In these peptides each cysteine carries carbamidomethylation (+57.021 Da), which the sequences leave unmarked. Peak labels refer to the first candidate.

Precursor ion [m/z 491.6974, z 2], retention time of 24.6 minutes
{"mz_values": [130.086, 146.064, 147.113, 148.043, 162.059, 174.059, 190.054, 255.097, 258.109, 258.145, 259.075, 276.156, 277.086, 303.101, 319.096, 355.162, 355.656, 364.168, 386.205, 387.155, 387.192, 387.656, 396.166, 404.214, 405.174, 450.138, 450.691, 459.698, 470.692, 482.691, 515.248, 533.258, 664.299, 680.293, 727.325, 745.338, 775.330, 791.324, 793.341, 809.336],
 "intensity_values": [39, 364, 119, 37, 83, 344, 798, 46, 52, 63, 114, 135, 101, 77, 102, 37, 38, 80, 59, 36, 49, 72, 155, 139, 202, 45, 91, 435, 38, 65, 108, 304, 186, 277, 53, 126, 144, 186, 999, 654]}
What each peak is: y1+ (147.11), y2+ (276.16), y3+ (404.21), y4+ (533.26), y5+ (680.29), y6+ (809.34), y6++ (405.17), b1+ (174.06), b2+ (303.10), b3+ (450.14), y1-NH3+ (130.09), y2-H2O+ (258.15), y3-H2O+ (386.21), y3-NH3+ (387.19), y4-H2O+ (515.25), y6-CH4SO+ (745.34), y6-H2O+ (791.32), y6-H2O++ (396.17), a1+ (146.06), prec-CH4SO++ (459.70), prec-H2O++ (482.69), internal-EQ (258.11), internal-EM(+15.99)-H2O (259.08), internal-EM(+15.99) (277.09), internal-EQE (387.16)
Putative peptide: (+42.01)-MEM(+15.99)EQEK
Estimated confidence: 0.65
Alternatives: (+42.01)-M(+15.99)EMEQEK, probability 0.35
Protein: NAD kinase (NADK, O95544); Position in protein: 1-7; Species: Homo sapiens

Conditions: The sample was obtained from Homo sapiens. The proteins underwent trypsin digestion. The method of fragmentation was HCD.